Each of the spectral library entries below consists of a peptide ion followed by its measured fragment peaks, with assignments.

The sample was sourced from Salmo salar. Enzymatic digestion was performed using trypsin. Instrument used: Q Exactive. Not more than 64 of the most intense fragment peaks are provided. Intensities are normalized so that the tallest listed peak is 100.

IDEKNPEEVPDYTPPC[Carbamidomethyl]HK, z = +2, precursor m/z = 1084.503
201.124 : 4 a2
208.108 : 5
227.103 : 5 int. PE
229.118 : 11 b2
240.134 : 16
298.097 : 3 int. C[Carbamidomethyl]H
311.638 : 2
337.152 : 3
356.145 : 6 int. PEE
358.159 : 10 b3
372.185 : 4 int. EKN
455.215 : 5 int. PEEV
470.186 : 4 int. NPEE
486.264 : 4 b4
492.202 : 4 int. PPC[Carbamidomethyl]H
510.211 : 17
541.260 : 12 y4
582.286 : 11 b5-H2O
583.276 : 11 b5-NH3
600.299 : 40 b5
620.300 : 11
638.306 : 100 y5
697.357 : 4 b6
739.355 : 13 y6
826.379 : 3 b7
902.409 : 14 y7
968.408 : 3
987.399 : 3
1054.506 : 11 b9
1097.478 : 4 y9-NH3
1114.495 : 45 y9
1213.551 : 13 y10
1411.721 : 4
1471.650 : 3 y12
1472.640 : 4
1568.698 : 32 y13
1682.708 : 5
Probability correct: 0.99

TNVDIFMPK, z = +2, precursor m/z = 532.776
201.124 : 13
210.025 : 15
216.098 : 60 b2
226.155 : 17 y2-H2O
244.165 : 100 y2
270.144 : 23
312.155 : 5
318.093 : 6
328.186 : 14 int. VDI
331.167 : 5
375.206 : 24 y3
376.184 : 26 int. DIF
413.164 : 12 b4-NH3
433.224 : 4
456.228 : 4
474.305 : 4
475.255 : 6 int. VDIF
508.300 : 10
522.274 : 13 y4
583.209 : 5
587.389 : 4
599.808 : 2
611.263 : 4
635.358 : 19 y5
671.363 : 16
689.418 : 1
708.306 : 8
714.249 : 1
728.385 : 4
750.385 : 23 y6
776.378 : 2
789.453 : 4
808.421 : 5
849.452 : 12 y7
859.443 : 2
865.438 : 14
891.440 : 4
946.480 : 1
Probability correct: 0.99